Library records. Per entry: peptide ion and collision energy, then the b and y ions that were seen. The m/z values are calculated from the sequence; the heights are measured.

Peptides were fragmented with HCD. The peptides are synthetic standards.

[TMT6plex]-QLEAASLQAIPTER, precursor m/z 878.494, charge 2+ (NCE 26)
175.119   47 [y1]
358.229   60 [b1]
471.313   32 [b2]
502.262   97 [y4]
600.355   45 [b3]
615.346   18 [y5]
671.393   29 [b4]
686.383   15 [y6]
742.430   34 [b5]
814.442   20 [y7]
829.462   19 [b6]
927.526   6 [y8]
942.546   20 [b7]
1014.558   28 [y9]
1070.604   15 [b8]
1085.595   26 [y10]
1141.641   29 [b9]
1156.632   46 [y11]
1254.725   100 [b10]
1285.675   27 [y12]
1398.759   44 [y13]
1581.869   21 [b13]

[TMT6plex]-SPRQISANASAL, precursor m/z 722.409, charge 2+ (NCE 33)
132.102   7 [y1]
203.139   13 [y2]
290.171   4 [y3]
317.202   16 [b1]
361.208   1 [y4]
449.769   3 [b6^2]
485.288   4 [b7^2]
542.309   30 [b8^2]
570.356   2 [b3]
577.828   44 [b9^2]
621.344   100 [b10^2]
656.862   69 [b11^2]
698.415   2 [b4]
811.499   2 [b5]
898.531   1 [b6]
969.568   3 [b7]
1083.611   3 [b8]
1127.617   6 [y11]
1154.648   4 [b9]
1241.680   3 [b10]

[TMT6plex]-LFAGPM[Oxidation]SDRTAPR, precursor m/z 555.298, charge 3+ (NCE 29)
175.119   30 [y1]
272.172   17 [y2]
300.682   61 [y5^2]
343.209   17 [y3]
343.254   30 [b1]
358.196   15 [y6^2]
401.712   11 [y7^2]
444.257   23 [y4]
490.323   33 [b2]
561.360   32 [b3]
587.785   2 [y11^2]
600.358   6 [y5]
618.381   100 [b4]
661.320   8 [y12^2]
696.861   7 [b11^2]
715.385   4 [y6]
745.387   4 [b12^2]
1064.528   3 [b8]

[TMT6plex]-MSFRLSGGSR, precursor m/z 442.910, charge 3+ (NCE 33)
175.119   34 [y1]
232.117   5 [y5^2]
262.151   2 [y2]
319.172   11 [y3]
361.211   21 [b1]
366.709   3 [y7^2]
432.752   2 [b5^2]
440.243   9 [y8^2]
448.243   58 [b2]
463.226   100 [y5]
476.268   5 [b6^2]
483.759   24 [y9^2]
504.779   7 [b7^2]
533.289   34 [b8^2]
576.310   85 [y6]
576.805   51 [b9^2]
595.311   27 [b3]

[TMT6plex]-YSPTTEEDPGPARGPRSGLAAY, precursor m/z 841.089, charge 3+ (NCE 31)
393.234   2 [b1]
480.266   2 [b2]
685.370   100 [y14^2]
742.884   1 [y15^2]
807.405   1 [y16^2]
908.456   1 [b6]
1037.499   1 [b7]
1152.526   19 [b8]

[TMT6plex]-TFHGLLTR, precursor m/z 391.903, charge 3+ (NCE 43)
175.119   47 [y1]
276.167   13 [y2]
308.176   21 [b3^2]
331.218   100 [b1]
336.687   11 [b4^2]
348.711   3 [y6^2]
389.251   13 [y3]
478.286   47 [b2]
502.335   5 [y4]
559.356   21 [y5]

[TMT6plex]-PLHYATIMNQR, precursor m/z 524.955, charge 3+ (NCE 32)
175.119   100 [y1]
274.634   1 [y4^2]
289.187   55 [b3^2]
303.178   2 [y2]
370.718   24 [b4^2]
406.237   16 [b5^2]
417.220   6 [y3]
440.307   34 [b2]
456.761   15 [b6^2]
513.303   10 [b7^2]
548.261   15 [y4]
567.280   1 [y9^2]
577.366   28 [b3]
578.823   35 [b8^2]
661.345   8 [y5]
740.429   3 [b4]
762.393   17 [y6]
833.430   13 [y7]
912.514   2 [b6]
996.493   3 [y8]
1025.598   3 [b7]

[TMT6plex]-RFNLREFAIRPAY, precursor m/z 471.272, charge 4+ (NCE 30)
182.081   91 [y1]
193.639   18 [b1^2]
306.194   36 [b5^3]
324.195   9 [b3^2]
349.208   64 [b6^3]
350.171   45 [y3]
380.737   18 [b4^2]
398.231   18 [b7^3]
421.910   55 [b8^3]
459.605   45 [b9^3]
511.639   27 [b10^3]
618.348   18 [y10^2]
619.356   100 [y5]
632.362   18 [b8^2]
675.370   18 [y11^2]
688.904   9 [b9^2]
690.393   55 [y6]
748.904   18 [y12^2]
837.462   27 [y7]

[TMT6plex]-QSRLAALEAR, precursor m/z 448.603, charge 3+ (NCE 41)
175.119   64 [y1]
246.156   100 [y2]
301.185   22 [b3^2]
357.727   4 [b4^2]
358.229   31 [b1]
375.199   15 [y3]
393.245   14 [b5^2]
428.764   37 [b6^2]
445.261   18 [b2]
450.275   1 [y8^2]
485.306   20 [b7^2]
488.283   18 [y4]
493.791   5 [y9^2]
549.827   21 [b8^2]
559.320   36 [y5]
585.346   16 [b9^2]
601.362   2 [b3]
630.357   36 [y6]
714.446   1 [b4]
743.441   18 [y7]
785.483   5 [b5]
856.520   7 [b6]

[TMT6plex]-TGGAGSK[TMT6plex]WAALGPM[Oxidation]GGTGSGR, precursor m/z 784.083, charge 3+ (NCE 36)
175.119   15 [y1]
232.140   7 [y2]
319.172   2 [y3]
331.218   17 [b1]
376.194   12 [y4]
388.239   5 [b2]
418.190   6 [y9^2]
445.261   5 [b3]
446.701   3 [y10^2]
477.242   3 [y5]
503.243   1 [y11^2]
509.308   38 [b7^2]
516.298   6 [b4]
534.263   5 [y6]
573.319   4 [b5]
591.284   17 [y7]
602.348   41 [b8^2]
637.867   74 [b9^2]
660.351   5 [b6]
673.385   100 [b10^2]
729.927   69 [b11^2]
738.320   2 [y8]
758.438   57 [b12^2]
806.964   2 [b13^2]
835.373   6 [y9]
880.482   3 [b14^2]
892.394   17 [y10]
908.993   1 [b15^2]
917.975   1 [y17^2]
937.503   2 [b16^2]
953.494   1 [y18^2]
988.027   2 [b17^2]
1005.478   7 [y11]
1010.515   4 [y20^2]
1016.538   2 [b18^2]
1017.609   3 [b7]
1060.054   1 [b19^2]
1076.515   7 [y12]
1088.565   5 [b20^2]
1147.552   5 [y13]
1203.689   2 [b8]
1274.726   4 [b9]
1333.632   2 [y14]
1345.763   4 [b10]
1458.847   3 [b11]
1515.868   2 [b12]

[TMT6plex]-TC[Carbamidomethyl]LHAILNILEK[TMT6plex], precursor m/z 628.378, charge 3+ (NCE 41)
331.218   2 [b1]
371.199   100 [b4^2]
376.276   24 [y1]
406.718   63 [b5^2]
463.260   17 [b6^2]
491.249   17 [b2]
505.318   24 [y2]
519.802   3 [b7^2]
576.823   5 [b8^2]
604.333   41 [b3]
618.402   27 [y3]
633.366   1 [b9^2]
731.486   7 [y4]
741.392   9 [b4]
812.429   6 [b5]
845.529   11 [y5]
925.513   2 [b6]
958.613   7 [y6]
1071.698   1 [y7]

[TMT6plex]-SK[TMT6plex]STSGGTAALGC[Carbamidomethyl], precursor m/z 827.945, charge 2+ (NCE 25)
179.048   5 [y1]
236.070   9 [y2]
349.154   7 [y3]
420.191   3 [y4]
491.228   2 [y5]
582.835   3 [b8^2]
618.353   15 [b9^2]
653.872   67 [b10^2]
710.414   100 [b11^2]
738.925   47 [b12^2]
862.540   1 [b4]
949.572   1 [b5]
1164.662   1 [b8]
1235.700   2 [b9]
1306.737   3 [b10]